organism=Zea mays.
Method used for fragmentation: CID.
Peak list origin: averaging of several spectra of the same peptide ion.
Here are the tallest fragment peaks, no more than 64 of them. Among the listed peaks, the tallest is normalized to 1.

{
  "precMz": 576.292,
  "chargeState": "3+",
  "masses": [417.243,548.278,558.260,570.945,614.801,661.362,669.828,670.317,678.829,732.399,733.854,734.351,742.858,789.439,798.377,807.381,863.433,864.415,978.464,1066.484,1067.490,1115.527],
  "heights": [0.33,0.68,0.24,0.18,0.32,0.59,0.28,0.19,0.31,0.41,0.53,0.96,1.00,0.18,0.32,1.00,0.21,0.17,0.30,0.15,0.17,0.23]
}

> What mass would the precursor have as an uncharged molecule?
Result 1725.854 Da; calc: (m/z − 1.00728) × 3.

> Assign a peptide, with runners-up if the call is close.
LEQQLHDMALMIER (near certain, 99%)

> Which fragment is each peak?
* 417.243 = y3
* 548.278 = y4
* 558.260 = y9^2
* 614.801 = y10^2
* 661.362 = y5
* 669.828 = y11-H2O^2
* 670.317 = y11-NH3^2
* 678.829 = y11^2
* 732.399 = y6
* 733.854 = y12-H2O^2
* 734.351 = y12-NH3^2
* 742.858 = y12^2
* 798.377 = y13-H2O^2
* 807.381 = y13^2
* 863.433 = y7
* 864.415 = b7
* 978.464 = y8
* 1066.484 = b9
* 1067.490 = b9 isotope
* 1115.527 = y9

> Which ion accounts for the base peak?
m/z 807.381 is due to y13^2, that is, the last 13 residues (EQQLHDMALMIER), charge 2+.